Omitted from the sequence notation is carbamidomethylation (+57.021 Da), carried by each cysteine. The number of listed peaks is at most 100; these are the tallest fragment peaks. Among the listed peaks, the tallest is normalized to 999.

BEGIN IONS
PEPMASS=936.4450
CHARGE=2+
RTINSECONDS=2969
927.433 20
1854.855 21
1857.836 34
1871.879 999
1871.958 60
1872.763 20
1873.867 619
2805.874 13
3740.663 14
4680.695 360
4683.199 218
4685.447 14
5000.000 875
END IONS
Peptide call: RLDSDNNGTISFEEFK - low
Fragment matches: 927.433 p-H2O^2, 1871.879 p

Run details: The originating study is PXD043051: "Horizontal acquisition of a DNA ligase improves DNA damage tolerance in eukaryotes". The specimen is from Adineta vaga. Conditions of this sample: material: whole animal soluble protein extract. The proteins were cleaved with trypsin. Acquisition was done on timsTOF Pro.